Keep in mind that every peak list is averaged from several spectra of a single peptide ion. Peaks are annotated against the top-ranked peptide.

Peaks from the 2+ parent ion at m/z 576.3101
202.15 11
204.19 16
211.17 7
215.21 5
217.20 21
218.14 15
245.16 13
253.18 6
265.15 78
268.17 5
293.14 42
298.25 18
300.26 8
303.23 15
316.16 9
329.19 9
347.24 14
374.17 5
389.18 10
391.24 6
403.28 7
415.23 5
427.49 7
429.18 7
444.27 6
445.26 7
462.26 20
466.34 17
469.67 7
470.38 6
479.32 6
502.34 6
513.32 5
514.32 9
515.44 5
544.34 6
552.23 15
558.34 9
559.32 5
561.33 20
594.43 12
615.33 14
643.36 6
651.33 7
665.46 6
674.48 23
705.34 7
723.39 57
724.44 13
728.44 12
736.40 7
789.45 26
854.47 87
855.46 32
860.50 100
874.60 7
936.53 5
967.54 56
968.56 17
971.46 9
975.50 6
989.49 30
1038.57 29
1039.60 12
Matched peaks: y2 +GK = 204.19; y3 +V = 303.23; y4 +Y = 466.34; y5 +Q = 594.43; y6 +E = 723.39; y7 +M = 854.47; y8 +I = 967.54; y9 +A = 1038.57; b3 +LAI = 298.25; b4 +M = 429.18; b5 +E = 558.34; y6-H2O = 705.34; y6 M+1 = 724.44; y7 M+1 = 855.46; y8 M+1 = 968.56; y9 M+1 = 1039.60
What it could be:
  LAIMEQYVGK [99%]
Monoisotopic mass: 1150.6056 Da; Bonds covered: 8 of 9; Protein's organism: Escherichia coli; Stretches of unproven order: G9-K10

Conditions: Sampled organism(s): Escherichia coli. For these spectra the fragmentation method was HCD. The fragment scans are low resolution (about ±0.5 m/z).